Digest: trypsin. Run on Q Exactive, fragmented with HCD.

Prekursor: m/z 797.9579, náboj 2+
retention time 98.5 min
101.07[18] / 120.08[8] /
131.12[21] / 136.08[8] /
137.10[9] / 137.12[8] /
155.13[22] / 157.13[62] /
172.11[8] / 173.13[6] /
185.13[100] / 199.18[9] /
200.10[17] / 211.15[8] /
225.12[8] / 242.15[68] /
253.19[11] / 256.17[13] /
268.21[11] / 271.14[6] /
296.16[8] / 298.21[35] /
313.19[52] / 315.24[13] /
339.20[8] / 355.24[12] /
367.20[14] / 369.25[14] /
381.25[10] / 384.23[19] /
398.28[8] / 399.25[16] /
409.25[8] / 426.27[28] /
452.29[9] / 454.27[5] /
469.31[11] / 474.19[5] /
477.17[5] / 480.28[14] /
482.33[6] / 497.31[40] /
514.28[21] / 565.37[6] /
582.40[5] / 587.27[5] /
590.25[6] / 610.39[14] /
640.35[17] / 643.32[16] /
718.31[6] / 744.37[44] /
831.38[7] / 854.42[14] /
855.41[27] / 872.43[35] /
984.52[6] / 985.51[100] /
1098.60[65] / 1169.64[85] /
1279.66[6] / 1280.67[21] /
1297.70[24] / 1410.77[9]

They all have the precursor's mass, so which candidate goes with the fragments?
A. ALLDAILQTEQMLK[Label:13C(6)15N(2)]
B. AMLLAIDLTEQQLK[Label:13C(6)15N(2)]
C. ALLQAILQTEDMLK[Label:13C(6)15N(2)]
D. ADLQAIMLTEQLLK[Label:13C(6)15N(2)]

Answer C: ALLQAILQTEDMLK[Label:13C(6)15N(2)]. Number of matched b and y ions: 7 for A, 2 for B, 17 for C and 2 for D.

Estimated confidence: 99%
Marked peaks:
  101.07 Imm-Q
  137.12 y1-H2O+
  155.13 y1+
  157.13 a2+
  172.11 int QA-CO
  185.13 b2+
  200.10 int QA
  242.15 int LQ
  268.21 y2+
  298.21 b3+
  313.19 int LQA
  355.24 int LLQ
  399.25 y3+
  409.25 b4-NH3+
  426.27 b4+
  469.31 a5+
  474.19 int QTED
  477.17 int TEDM
  480.28 b5-NH3+
  497.31 b5+
  514.28 y4+
  582.40 a6+
  610.39 b6+
  640.35 y11-H2O++
  643.32 y5+
  744.37 y6+
  854.42 y7-H2O+
  855.41 y7-NH3+
  872.43 y7+
  985.51 y8+
  1098.60 y9+
  1169.64 y10+
  1280.67 y11-NH3+
  1297.70 y11+
  1410.77 y12+